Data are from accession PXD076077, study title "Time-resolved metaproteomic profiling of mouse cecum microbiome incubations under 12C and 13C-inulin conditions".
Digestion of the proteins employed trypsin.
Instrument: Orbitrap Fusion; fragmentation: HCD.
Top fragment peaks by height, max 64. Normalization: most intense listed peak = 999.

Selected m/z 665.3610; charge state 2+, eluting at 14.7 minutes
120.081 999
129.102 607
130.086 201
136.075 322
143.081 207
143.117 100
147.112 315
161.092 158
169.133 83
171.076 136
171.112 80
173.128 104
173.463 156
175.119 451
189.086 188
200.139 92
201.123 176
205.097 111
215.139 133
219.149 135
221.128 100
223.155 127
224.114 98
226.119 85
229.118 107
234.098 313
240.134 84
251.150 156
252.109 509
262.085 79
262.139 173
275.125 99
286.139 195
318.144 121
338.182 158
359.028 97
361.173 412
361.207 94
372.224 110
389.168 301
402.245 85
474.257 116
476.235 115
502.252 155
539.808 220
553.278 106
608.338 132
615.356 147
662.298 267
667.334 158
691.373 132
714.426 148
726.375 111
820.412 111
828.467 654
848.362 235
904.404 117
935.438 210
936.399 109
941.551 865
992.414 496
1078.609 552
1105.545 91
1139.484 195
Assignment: GGHHLNVNVLNR
Conf.: firm
Formula: C56H92N22O16 | Theoretical neutral mass: 1328.7062 Da | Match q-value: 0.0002 | Residues whose order the peaks leave open: N8-V9, L10-N11
Fragment ions:
- y1, 175.119
- a3, 224.114
- b3-H2O, 234.098
- b3, 252.109
- a4, 361.173
- b4, 389.168
- y3, 402.245
- a5, 474.257
- b5, 502.252
- y9++, 539.808
- y10++, 608.338
- y5, 615.356
- y6, 714.426
- y7, 828.467
- y8, 941.551
- y9, 1078.609